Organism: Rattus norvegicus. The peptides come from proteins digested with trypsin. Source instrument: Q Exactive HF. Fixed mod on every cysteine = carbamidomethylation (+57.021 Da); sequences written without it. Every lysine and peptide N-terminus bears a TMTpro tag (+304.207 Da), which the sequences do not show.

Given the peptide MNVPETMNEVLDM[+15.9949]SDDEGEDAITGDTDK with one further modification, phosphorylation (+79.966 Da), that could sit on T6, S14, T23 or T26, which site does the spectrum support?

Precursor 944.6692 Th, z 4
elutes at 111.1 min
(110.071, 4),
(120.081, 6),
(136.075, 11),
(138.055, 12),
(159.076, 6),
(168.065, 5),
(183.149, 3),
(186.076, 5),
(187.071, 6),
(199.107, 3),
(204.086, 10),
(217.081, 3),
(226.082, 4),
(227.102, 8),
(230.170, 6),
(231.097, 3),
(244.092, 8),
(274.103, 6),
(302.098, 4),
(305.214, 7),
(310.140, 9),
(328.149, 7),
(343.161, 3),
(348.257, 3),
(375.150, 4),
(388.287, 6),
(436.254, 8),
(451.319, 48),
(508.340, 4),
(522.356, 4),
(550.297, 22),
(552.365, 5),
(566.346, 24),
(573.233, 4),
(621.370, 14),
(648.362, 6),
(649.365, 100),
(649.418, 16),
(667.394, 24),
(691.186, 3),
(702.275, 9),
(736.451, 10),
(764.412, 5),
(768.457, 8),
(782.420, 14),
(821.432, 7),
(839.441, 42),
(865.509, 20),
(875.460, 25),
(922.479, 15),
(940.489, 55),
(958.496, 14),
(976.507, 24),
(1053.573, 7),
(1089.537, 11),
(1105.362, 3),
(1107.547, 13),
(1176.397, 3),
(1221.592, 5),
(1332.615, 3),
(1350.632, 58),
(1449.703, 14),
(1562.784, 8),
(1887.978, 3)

It sits on S14: MNVPETMNEVLDM[+15.9949]S[+79.9663]DDEGEDAITGDTDK. When tested against b6 at 976.507, b9 at 1350.632 and b10 at 1449.703, the placement at S14 holds and the placement at T6 does not. Judged by y6 at 940.489 and y7 at 1053.573, the fit is to S14 and not to T23. The ion evidence from y3 at 667.394, y5 at 839.441 and y6 at 940.489 matches a modified S14 and not a modification on T26.

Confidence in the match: 99%
Ion assignments: b3 (649.365) | b9 (1350.632) | y6 (940.489) | y1 (451.319) | y5 (839.441) | b5 (875.460) | y2 (566.346) | b6 (976.507) | y3 (667.394) | b2 (550.297) | y6-H2O (922.479) | y4 (782.420) | b6-H2O (958.496) | b10 (1449.703) | a3 (621.370) | b7 (1107.547) | b7-H2O (1089.537) | PET-H2O internal (310.140) | PETMNE internal (702.275) | b1 (436.254) | PE internal (227.102) | b11 (1562.784) | NE internal (244.092) | y7 (1053.573) | cleaved tag (305.214) | y5-H2O (821.432) | PET internal (328.149) | TGD internal (274.103) | EG internal (187.071) | TG internal (159.076) | b8 (1221.592) | y4-H2O (764.412) | PETMN internal (573.233) | DEG internal (302.098) | NE-H2O internal (226.082) | TGDT internal (375.150) | DT internal (217.081) | PE-CO internal (199.107) | b9-H2O (1332.615) | NEV internal (343.161) | ET internal (231.097)